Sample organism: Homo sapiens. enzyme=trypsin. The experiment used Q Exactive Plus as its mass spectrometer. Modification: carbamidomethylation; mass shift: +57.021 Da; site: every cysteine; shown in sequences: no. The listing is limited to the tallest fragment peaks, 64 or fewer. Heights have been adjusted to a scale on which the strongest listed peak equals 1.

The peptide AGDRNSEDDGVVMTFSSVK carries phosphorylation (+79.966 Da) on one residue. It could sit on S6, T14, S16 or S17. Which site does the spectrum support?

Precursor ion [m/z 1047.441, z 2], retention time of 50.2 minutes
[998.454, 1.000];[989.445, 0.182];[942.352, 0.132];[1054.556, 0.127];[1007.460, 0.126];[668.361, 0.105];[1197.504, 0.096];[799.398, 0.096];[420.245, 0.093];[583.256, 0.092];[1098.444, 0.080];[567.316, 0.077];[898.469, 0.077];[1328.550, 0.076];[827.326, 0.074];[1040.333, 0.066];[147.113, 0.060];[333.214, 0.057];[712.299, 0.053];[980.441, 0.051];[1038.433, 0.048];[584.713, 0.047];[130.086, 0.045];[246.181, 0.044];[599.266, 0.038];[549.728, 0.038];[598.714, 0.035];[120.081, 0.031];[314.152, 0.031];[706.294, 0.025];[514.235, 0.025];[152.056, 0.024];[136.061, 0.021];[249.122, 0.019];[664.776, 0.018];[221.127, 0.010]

A modification at S6 accounts for y6 at 668.361, y7 at 799.398 and y10 at 1054.556, whereas one at T14 does not. With the modification on S6 there is a fit to y6 at 668.361, y7 at 799.398 and y10 at 1054.556; with it on S16 there is not. The signal assigned to y6 at 668.361, y7 at 799.398 and y10 at 1054.556 is compatible with S6 and not with S17. AGDRNS[Phospho]EDDGVVMTFSSVK, modified at S6.

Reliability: very strong, 99%
Fragment matches: 147.11 y1 +K, 246.18 y2 +V, 333.21 y3 +S, 420.25 y4 +S, 567.32 y5 +F, 668.36 y6 +T, 799.40 y7 +M, 898.47 y8 +V, 1054.56 y10 +GV, 514.24 b5, 1040.33 b9, 598.71 b11 2+ +GV, 130.09 y1-NH3, 583.26 b6-H3PO4, 712.30 b7-H3PO4, 827.33 b8-H3PO4, 942.35 b9-H3PO4, 1098.44 b11-H3PO4, 549.73 b11-H3PO4 2+, 1197.50 b12-H3PO4, 599.27 b12-H3PO4 2+, 1328.55 b13-H3PO4, 664.78 b13-H3PO4 2+, 998.45 prec-H3PO4 2+, 1038.43 prec-H2O 2+, 221.13 int(TF-CO), 249.12 int(TF), 120.08 imm. F